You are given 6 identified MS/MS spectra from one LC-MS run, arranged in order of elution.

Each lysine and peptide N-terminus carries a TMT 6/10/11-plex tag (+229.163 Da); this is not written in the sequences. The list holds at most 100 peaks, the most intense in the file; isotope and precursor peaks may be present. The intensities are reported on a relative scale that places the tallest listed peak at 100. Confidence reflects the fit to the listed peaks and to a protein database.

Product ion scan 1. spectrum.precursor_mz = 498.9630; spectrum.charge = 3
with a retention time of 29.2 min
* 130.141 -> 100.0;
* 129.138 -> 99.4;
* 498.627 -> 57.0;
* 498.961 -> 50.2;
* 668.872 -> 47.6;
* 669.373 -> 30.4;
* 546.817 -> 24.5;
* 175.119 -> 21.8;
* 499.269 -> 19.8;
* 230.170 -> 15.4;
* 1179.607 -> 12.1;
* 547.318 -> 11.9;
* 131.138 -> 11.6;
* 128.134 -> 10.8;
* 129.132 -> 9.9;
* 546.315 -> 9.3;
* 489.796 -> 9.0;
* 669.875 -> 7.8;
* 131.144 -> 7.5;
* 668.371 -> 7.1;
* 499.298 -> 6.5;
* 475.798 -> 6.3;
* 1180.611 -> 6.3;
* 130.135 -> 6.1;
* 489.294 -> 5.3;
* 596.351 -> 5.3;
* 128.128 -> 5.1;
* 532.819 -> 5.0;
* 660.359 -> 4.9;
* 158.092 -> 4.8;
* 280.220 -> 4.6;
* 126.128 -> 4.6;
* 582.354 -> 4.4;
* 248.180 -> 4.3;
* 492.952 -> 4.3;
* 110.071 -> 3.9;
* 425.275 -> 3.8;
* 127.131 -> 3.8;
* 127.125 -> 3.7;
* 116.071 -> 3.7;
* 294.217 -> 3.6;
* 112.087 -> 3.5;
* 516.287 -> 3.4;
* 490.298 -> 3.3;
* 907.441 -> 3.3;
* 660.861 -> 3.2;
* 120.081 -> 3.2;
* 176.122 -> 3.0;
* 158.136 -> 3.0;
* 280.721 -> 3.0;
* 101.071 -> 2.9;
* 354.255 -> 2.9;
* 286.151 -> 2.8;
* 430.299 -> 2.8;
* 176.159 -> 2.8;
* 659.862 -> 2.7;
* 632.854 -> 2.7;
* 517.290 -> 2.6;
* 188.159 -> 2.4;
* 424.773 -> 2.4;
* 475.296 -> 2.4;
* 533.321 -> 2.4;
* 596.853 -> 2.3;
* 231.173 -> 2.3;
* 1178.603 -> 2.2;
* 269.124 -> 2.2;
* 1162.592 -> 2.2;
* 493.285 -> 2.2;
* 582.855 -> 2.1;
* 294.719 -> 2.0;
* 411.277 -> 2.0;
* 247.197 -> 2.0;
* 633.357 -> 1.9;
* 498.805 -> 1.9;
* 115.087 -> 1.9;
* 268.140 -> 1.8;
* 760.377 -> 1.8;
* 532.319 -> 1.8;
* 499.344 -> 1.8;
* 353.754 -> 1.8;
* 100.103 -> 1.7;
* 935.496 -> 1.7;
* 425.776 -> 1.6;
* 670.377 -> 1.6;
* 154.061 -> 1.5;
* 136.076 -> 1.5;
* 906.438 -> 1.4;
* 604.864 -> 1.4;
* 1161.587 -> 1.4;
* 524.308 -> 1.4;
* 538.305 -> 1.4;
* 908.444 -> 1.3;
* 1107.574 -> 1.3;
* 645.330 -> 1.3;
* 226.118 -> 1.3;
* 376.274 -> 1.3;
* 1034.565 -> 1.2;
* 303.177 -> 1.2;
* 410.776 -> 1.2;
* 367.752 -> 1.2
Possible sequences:
#1 KFNENVQR isolated at M+2 99%
Modified residues: only the fixed ones
Elemental formula: C60[13C]8H111N17[15N]2O18
Explained intensity: 53%
Organism: Plasmodium falciparum
Peak identities:
m/z 101.07: Q immonium
m/z 112.09: R-NH3 immonium
m/z 120.08: F immonium
m/z 126.13: reporter
m/z 127.13: reporter
m/z 127.13: reporter
m/z 128.13: reporter
m/z 128.13: reporter
m/z 129.13: reporter
m/z 129.14: reporter
m/z 130.14: reporter
m/z 130.14: reporter
m/z 131.14: reporter
m/z 131.14: reporter
m/z 158.09: y1-NH3
m/z 175.12: y1
m/z 176.12: y1 isotope
m/z 230.17: whole tag
m/z 231.17: whole tag isotope
m/z 286.15: y2-NH3
m/z 294.22: b1^2
m/z 294.72: b1^2 isotope
m/z 303.18: y2
m/z 367.75: b2^2
m/z 424.77: b3^2
m/z 425.28: b3^2 isotope
m/z 425.78: b3^2 2nd isotope
m/z 489.29: b4^2
m/z 489.80: b4^2 isotope
m/z 490.30: b4^2 2nd isotope
m/z 516.29: y4
m/z 517.29: y4 isotope
m/z 546.32: b5^2
m/z 546.82: b5^2 isotope
m/z 547.32: b5^2 2nd isotope
m/z 645.33: y5
m/z 906.44: y7
m/z 907.44: y7 isotope
m/z 908.44: y7 2nd isotope

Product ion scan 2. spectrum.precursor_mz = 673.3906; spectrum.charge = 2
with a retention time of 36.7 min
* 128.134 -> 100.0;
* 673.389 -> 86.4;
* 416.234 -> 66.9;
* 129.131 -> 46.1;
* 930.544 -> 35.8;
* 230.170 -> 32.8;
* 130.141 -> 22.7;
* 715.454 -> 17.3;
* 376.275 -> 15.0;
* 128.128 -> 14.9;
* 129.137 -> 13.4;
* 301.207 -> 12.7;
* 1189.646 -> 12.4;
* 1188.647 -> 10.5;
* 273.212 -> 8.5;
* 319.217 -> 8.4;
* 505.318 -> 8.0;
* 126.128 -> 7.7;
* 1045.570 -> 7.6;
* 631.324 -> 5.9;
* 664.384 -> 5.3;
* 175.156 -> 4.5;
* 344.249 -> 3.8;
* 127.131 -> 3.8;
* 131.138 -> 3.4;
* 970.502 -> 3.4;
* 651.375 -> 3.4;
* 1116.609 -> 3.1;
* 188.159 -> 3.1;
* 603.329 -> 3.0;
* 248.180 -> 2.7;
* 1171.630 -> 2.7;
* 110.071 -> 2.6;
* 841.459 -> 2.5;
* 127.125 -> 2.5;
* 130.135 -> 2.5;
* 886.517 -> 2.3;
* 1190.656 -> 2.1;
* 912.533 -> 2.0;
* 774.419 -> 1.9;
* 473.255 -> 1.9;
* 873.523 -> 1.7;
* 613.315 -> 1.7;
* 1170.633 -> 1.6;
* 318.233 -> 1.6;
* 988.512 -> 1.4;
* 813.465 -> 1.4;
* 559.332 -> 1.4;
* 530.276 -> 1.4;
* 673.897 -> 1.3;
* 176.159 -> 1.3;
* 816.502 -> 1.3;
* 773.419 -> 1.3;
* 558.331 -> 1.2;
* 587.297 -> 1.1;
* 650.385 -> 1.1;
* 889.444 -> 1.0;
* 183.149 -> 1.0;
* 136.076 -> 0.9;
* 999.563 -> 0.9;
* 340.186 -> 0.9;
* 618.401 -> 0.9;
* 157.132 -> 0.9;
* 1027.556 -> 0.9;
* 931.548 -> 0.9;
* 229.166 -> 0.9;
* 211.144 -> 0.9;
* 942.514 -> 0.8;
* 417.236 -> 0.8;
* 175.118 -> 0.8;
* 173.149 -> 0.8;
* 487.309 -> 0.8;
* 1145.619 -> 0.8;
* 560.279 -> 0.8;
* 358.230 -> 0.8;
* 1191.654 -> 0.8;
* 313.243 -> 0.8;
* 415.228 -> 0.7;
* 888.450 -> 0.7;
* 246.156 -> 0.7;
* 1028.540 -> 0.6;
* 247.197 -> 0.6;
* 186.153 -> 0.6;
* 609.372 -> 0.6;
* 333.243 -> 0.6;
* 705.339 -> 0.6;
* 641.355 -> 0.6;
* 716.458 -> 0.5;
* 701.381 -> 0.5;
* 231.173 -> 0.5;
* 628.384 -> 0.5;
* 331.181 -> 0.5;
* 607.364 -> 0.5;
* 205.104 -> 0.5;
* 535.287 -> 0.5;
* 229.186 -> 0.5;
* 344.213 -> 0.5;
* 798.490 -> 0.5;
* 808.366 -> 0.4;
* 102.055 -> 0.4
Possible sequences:
#1 AN(+0.98)GGTPIEK 99%
Modified residues: deamidation on N2
Elemental formula: C53[13C]8H102N12[15N]2O19
Explained intensity: 85%
Organism: Plasmodium falciparum
Peak identities:
m/z 102.06: E immonium
m/z 126.13: reporter
m/z 127.13: reporter
m/z 127.13: reporter
m/z 128.13: reporter
m/z 128.13: reporter
m/z 129.13: reporter
m/z 129.14: reporter
m/z 130.14: reporter
m/z 130.14: reporter
m/z 131.14: reporter
m/z 183.15: int. PI-CO
m/z 211.14: int. PI
m/z 230.17: whole tag
m/z 231.17: whole tag isotope
m/z 273.21: a1
m/z 301.21: b1
m/z 340.19: int. PIE
m/z 358.23: y4^2
m/z 376.28: y1
m/z 416.23: b2
m/z 417.24: b2 isotope
m/z 473.26: b3
m/z 487.31: y2-H2O
m/z 505.32: y2
m/z 530.28: b4
m/z 603.33: a5
m/z 613.32: b5-H2O
m/z 618.40: y3
m/z 631.32: b5
m/z 664.38: p-H2O^2
m/z 673.39: p^2
m/z 673.90: p^2 isotope
m/z 715.45: y4
m/z 716.46: y4 isotope
m/z 798.49: y5-H2O
m/z 813.47: a7
m/z 816.50: y5
m/z 841.46: b7
m/z 873.52: y6
m/z 912.53: y7-H2O
m/z 930.54: y7
m/z 931.55: y7 isotope
m/z 970.50: b8
m/z 1027.56: y8-H2O
m/z 1028.54: y8-NH3
m/z 1045.57: y8

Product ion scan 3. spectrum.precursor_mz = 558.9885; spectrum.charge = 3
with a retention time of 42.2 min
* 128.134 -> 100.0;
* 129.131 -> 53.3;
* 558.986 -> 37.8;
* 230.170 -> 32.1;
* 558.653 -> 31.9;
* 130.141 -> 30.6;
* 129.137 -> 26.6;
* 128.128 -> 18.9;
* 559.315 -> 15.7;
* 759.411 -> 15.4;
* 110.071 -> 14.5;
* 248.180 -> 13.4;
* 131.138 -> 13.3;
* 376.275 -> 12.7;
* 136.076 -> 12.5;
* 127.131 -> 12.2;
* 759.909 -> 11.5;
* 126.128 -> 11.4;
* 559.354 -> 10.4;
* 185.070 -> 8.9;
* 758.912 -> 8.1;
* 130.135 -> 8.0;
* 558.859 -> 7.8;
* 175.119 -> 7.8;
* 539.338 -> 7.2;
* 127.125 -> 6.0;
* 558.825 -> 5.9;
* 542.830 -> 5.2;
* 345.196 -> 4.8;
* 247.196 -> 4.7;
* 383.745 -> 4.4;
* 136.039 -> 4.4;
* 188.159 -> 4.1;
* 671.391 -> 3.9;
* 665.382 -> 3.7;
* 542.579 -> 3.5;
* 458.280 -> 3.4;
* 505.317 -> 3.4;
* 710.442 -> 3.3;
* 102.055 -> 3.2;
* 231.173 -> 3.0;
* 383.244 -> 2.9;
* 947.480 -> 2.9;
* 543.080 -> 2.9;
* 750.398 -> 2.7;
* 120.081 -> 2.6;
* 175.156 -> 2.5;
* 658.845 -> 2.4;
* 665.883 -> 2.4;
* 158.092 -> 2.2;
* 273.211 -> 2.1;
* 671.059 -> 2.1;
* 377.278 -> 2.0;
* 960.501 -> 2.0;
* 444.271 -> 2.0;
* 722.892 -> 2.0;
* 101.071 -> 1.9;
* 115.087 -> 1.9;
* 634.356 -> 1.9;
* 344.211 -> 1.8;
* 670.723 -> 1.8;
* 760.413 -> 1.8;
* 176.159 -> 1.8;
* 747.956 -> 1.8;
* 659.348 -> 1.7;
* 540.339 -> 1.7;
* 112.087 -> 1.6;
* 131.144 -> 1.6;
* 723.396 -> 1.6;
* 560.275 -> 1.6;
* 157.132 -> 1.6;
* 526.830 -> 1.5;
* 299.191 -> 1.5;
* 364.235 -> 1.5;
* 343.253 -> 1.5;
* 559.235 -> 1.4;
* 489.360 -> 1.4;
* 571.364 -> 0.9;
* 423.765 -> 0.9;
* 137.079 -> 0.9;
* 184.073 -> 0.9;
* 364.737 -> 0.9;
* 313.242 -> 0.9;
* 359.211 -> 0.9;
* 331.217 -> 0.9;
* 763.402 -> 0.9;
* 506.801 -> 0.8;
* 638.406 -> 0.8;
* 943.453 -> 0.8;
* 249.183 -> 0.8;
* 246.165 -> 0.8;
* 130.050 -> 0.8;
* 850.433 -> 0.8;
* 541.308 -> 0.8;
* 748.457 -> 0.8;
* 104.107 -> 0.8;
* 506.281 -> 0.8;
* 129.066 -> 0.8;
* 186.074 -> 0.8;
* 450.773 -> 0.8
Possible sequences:
#1 DIIRPSEEEK isolated at M+1 99%
Modified residues: only the fixed ones
Elemental formula: C67[13C]8H126N16[15N]2O24
Explained intensity: 67%
Organism: Plasmodium falciparum
Peak identities:
m/z 102.06: E immonium
m/z 112.09: R-NH3 immonium
m/z 126.13: reporter
m/z 127.13: reporter
m/z 127.13: reporter
m/z 128.13: reporter
m/z 128.13: reporter
m/z 129.13: reporter
m/z 129.14: reporter
m/z 130.14: reporter
m/z 130.14: reporter
m/z 131.14: reporter
m/z 131.14: reporter
m/z 230.17: whole tag
m/z 231.17: whole tag isotope
m/z 345.20: b1
m/z 364.24: b4^2
m/z 364.74: b4^2 isotope
m/z 376.28: y1
m/z 377.28: y1 isotope
m/z 458.28: b2
m/z 505.32: y2
m/z 558.65: p^3
m/z 558.99: p^3 isotope
m/z 559.32: p^3 2nd isotope
m/z 571.36: b3
m/z 634.36: y3
m/z 665.38: y9^2
m/z 665.88: y9^2 isotope
m/z 710.44: b4-NH3
m/z 763.40: y4
m/z 850.43: y5
m/z 947.48: y6

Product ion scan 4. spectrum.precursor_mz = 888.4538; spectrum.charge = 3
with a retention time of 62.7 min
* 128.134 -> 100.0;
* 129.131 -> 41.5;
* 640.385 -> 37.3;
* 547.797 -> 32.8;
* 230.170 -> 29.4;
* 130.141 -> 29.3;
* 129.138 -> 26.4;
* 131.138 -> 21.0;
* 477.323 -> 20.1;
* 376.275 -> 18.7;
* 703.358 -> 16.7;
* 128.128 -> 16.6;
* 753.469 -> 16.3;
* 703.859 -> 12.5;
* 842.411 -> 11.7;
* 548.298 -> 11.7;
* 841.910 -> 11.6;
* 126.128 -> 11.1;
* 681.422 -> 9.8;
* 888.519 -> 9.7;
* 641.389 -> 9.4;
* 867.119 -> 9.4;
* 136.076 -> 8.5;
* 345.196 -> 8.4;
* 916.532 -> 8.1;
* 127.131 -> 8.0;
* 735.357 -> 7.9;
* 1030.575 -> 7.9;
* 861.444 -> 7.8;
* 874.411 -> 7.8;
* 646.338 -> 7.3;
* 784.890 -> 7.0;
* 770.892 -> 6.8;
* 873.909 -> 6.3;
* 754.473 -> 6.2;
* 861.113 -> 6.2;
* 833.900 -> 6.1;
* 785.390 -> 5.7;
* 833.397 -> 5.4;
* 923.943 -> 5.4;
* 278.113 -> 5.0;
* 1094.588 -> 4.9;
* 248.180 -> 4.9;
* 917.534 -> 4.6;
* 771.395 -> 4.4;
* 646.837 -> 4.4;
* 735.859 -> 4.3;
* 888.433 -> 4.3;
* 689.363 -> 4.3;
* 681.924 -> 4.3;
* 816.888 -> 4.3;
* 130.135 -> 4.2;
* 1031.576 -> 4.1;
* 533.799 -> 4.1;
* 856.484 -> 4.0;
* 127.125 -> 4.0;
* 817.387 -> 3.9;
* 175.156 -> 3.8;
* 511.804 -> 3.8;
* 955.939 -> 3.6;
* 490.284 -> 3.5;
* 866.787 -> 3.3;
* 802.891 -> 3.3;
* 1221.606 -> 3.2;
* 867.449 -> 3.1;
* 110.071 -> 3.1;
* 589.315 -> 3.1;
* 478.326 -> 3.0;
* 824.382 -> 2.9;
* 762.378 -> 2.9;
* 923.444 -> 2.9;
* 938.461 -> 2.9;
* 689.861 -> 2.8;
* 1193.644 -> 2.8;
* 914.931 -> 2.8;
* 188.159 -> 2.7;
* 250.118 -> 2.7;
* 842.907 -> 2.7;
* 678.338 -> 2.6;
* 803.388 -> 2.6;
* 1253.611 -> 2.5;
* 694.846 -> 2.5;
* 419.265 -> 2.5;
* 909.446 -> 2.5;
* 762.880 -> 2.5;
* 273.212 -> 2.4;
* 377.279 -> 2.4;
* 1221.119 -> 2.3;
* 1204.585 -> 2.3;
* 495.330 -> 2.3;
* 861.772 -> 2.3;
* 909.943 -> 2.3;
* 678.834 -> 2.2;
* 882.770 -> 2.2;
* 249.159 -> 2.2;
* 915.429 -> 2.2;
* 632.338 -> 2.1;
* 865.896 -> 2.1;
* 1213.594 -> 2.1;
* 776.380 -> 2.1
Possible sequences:
#1 DKYNDM(+15.99)NNYNYIYTK isolated at M+1 99%
Modified residues: oxidation on M6
Elemental formula: C111[13C]12H183N24[15N]3O36S
Explained intensity: 72%
Organism: Plasmodium falciparum
Peak identities:
m/z 126.13: reporter
m/z 127.13: reporter
m/z 127.13: reporter
m/z 128.13: reporter
m/z 128.13: reporter
m/z 129.13: reporter
m/z 129.14: reporter
m/z 130.14: reporter
m/z 130.14: reporter
m/z 131.14: reporter
m/z 136.08: Y immonium
m/z 230.17: whole tag
m/z 250.12: int. YN-CO
m/z 278.11: int. YN
m/z 345.20: b1
m/z 376.28: y1
m/z 377.28: y1 isotope
m/z 477.32: y2
m/z 478.33: y2 isotope
m/z 490.28: b4^2
m/z 547.80: b5^2
m/z 548.30: b5^2 isotope
m/z 640.39: y3
m/z 641.39: y3 isotope
m/z 678.34: b7^2
m/z 678.83: b7^2 isotope
m/z 735.36: b8^2
m/z 735.86: b8^2 isotope
m/z 753.47: y4
m/z 754.47: y4 isotope
m/z 784.89: y10^2
m/z 785.39: y10^2 isotope
m/z 816.89: b9^2
m/z 817.39: b9^2 isotope
m/z 833.40: y11-H2O^2
m/z 833.90: y11-H2O^2 isotope
m/z 866.79: p-CH4SO^3
m/z 867.12: p-CH4SO^3 isotope
m/z 867.45: p-CH4SO^3 2nd isotope
m/z 873.91: b10^2
m/z 874.41: b10^2 isotope
m/z 916.53: y5
m/z 917.53: y5 isotope
m/z 1030.58: y6
m/z 1031.58: y6 isotope
m/z 1094.59: b5
m/z 1193.64: y7

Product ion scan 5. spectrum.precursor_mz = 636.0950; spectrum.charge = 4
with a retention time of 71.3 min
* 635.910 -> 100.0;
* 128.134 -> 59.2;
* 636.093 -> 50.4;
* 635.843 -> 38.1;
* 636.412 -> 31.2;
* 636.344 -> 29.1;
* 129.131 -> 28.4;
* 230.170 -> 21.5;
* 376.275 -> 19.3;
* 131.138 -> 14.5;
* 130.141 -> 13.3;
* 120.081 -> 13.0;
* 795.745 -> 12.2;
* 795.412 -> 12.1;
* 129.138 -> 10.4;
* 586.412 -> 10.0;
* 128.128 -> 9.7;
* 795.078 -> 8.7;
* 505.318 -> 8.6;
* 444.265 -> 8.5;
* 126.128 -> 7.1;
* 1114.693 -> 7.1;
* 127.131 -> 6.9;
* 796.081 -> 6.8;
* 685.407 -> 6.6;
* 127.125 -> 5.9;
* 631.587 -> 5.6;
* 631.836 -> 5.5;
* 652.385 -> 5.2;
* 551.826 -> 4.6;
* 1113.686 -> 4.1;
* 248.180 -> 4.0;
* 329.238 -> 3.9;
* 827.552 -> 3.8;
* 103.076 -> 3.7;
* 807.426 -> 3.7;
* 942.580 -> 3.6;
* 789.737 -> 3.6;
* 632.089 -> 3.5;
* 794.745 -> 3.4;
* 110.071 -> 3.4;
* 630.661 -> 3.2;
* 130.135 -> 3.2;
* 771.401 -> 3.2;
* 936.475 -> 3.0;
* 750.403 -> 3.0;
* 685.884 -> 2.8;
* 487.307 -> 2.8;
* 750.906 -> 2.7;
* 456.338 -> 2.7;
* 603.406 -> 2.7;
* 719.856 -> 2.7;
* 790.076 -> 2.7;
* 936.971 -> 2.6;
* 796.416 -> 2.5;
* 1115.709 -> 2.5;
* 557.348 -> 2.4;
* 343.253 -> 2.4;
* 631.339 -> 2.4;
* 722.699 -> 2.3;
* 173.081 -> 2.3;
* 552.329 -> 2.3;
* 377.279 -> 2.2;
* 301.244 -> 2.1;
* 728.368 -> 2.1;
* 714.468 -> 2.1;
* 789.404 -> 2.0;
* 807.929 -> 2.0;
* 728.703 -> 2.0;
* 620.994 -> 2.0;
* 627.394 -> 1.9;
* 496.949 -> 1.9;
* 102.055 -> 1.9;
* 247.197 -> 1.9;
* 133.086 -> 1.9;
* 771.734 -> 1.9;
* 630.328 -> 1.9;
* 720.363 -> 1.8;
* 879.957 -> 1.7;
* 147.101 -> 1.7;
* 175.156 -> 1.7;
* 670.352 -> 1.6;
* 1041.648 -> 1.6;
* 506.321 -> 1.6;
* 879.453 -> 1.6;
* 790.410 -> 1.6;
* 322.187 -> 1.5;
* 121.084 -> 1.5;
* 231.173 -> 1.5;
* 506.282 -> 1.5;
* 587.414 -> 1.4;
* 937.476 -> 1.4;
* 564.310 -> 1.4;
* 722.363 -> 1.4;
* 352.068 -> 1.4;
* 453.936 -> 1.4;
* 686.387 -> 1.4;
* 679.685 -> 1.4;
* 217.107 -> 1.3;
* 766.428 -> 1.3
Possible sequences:
#1 LIFVREDREENSGNFEK isolated at M+1 99%
Modified residues: only the fixed ones
Elemental formula: C106[13C]8H180N28[15N]2O35
Explained intensity: 59%
Organism: Plasmodium falciparum
Peak identities:
m/z 102.06: E immonium
m/z 120.08: F immonium
m/z 121.08: F immonium isotope
m/z 126.13: reporter
m/z 127.13: reporter
m/z 127.13: reporter
m/z 128.13: reporter
m/z 128.13: reporter
m/z 129.13: reporter
m/z 129.14: reporter
m/z 130.14: reporter
m/z 130.14: reporter
m/z 131.14: reporter
m/z 230.17: whole tag
m/z 231.17: whole tag isotope
m/z 343.25: b1
m/z 376.28: y1
m/z 377.28: y1 isotope
m/z 456.34: b2
m/z 487.31: y2-H2O
m/z 505.32: y2
m/z 506.28: b10^3
m/z 506.32: y2 isotope
m/z 551.83: b7^2
m/z 552.33: b7^2 isotope
m/z 603.41: b3
m/z 630.33: b14^3
m/z 630.66: b14^3 isotope
m/z 631.34: p-H2O^4
m/z 631.59: p-NH3^4
m/z 631.84: p-NH3^4 isotope
m/z 632.09: p-NH3^4 2nd isotope
m/z 635.84: p^4
m/z 636.09: p^4 isotope
m/z 636.34: p^4 2nd isotope
m/z 652.39: y3
m/z 685.88: b9-NH3^2
m/z 686.39: b9-NH3^2 isotope
m/z 719.86: y10^2
m/z 720.36: y10^2 isotope
m/z 722.36: b16^3
m/z 722.70: b16^3 isotope
m/z 750.40: b10-NH3^2
m/z 750.91: b10-NH3^2 isotope
m/z 766.43: y4
m/z 807.43: b11-NH3^2
m/z 807.93: b11-NH3^2 isotope
m/z 879.45: b13-NH3^2
m/z 879.96: b13-NH3^2 isotope
m/z 936.48: b14-NH3^2
m/z 936.97: b14-NH3^2 isotope
m/z 937.48: b14-NH3^2 2nd isotope

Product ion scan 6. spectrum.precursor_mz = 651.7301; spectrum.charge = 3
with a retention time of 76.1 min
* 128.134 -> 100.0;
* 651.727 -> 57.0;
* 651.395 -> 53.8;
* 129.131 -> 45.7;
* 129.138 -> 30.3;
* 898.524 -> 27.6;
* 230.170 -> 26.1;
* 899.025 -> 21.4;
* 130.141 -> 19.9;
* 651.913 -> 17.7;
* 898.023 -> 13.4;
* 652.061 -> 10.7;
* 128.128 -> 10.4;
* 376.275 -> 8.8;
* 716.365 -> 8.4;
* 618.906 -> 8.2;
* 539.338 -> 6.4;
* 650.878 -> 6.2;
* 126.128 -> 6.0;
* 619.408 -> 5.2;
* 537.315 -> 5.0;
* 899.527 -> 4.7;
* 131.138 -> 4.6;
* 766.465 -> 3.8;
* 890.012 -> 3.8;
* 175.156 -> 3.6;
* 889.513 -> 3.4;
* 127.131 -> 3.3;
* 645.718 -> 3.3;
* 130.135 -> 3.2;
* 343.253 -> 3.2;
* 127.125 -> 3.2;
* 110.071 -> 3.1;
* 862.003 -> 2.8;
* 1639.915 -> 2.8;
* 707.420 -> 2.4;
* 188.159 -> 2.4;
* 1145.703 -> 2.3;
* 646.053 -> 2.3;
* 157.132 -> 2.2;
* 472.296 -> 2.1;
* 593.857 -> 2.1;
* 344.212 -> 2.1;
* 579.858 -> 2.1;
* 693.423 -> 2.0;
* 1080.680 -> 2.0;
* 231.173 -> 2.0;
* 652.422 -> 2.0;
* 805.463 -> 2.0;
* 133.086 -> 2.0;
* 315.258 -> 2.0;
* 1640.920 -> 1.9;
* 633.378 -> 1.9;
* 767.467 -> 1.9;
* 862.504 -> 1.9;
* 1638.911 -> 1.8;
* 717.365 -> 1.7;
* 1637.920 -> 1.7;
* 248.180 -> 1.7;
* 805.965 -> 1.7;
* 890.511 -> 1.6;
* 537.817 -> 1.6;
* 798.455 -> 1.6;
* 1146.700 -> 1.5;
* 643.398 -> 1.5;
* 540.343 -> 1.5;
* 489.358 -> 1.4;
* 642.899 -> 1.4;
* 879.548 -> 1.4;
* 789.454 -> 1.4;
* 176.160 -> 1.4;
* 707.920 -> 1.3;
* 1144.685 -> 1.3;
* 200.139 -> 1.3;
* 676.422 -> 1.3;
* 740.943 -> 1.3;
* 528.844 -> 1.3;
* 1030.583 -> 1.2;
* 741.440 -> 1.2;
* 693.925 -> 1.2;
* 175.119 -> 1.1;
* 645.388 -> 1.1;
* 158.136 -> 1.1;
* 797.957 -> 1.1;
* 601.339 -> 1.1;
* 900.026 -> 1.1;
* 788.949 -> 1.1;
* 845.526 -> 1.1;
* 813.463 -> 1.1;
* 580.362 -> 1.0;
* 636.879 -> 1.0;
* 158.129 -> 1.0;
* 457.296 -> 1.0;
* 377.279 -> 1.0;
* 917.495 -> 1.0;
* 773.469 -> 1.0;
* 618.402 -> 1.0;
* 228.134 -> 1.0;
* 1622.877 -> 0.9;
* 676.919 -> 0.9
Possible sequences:
#1 LEEDKINIYK isolated at M+1 99%
Modified residues: only the fixed ones
Elemental formula: C81[13C]12H153N16[15N]3O25
Explained intensity: 73%
Organism: Plasmodium falciparum
Peak identities:
m/z 126.13: reporter
m/z 127.13: reporter
m/z 127.13: reporter
m/z 128.13: reporter
m/z 128.13: reporter
m/z 129.13: reporter
m/z 129.14: reporter
m/z 130.14: reporter
m/z 130.14: reporter
m/z 131.14: reporter
m/z 230.17: whole tag
m/z 231.17: whole tag isotope
m/z 315.26: a1
m/z 343.25: b1
m/z 376.28: y1
m/z 377.28: y1 isotope
m/z 472.30: b2
m/z 537.32: b5^2
m/z 537.82: b5^2 isotope
m/z 539.34: y2
m/z 540.34: y2 isotope
m/z 593.86: b6^2
m/z 601.34: b3
m/z 618.91: y6^2
m/z 619.41: y6^2 isotope
m/z 645.39: p-H2O^3
m/z 645.72: p-NH3^3
m/z 646.05: p-NH3^3 isotope
m/z 651.40: p^3
m/z 651.73: p^3 isotope
m/z 652.06: p^3 2nd isotope
m/z 676.42: y7^2
m/z 676.92: y7^2 isotope
m/z 707.42: b8^2
m/z 707.92: b8^2 isotope
m/z 716.37: b4
m/z 717.37: b4 isotope
m/z 740.94: y8^2
m/z 741.44: y8^2 isotope
m/z 766.47: y4
m/z 767.47: y4 isotope
m/z 788.95: b9^2
m/z 789.45: b9^2 isotope
m/z 805.46: y9^2
m/z 805.97: y9^2 isotope
m/z 879.55: y5

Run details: The analysed material came from Plasmodium falciparum. The study characterises the rhoptry protein ARO and its interacting protein AIP in Plasmodium falciparum and their role in red blood cell invasion. Proximity biotinylation (DiQ-BioID) was used: parasites expressing PfAIP-2xFKBP-GFP and a mCherry-FRB-BirA* ligase were split into rapalog-treated and untreated cultures, biotinylated proteins were enriched and compared by TMT labelling. Sample conditions: material: schizont-infected erythrocytes; genotype: PfAIP-2xFKBP-GFP with mCherry-FRB-BirA* ligase; extract: streptavidin enrichment of biotinylated proteins; method: TMT labelling, nanoLC-MS/MS Q Exactive Plus, positive DDA; mixed samples: rapalog-treated and untreated. The enzyme used for digestion was trypsin.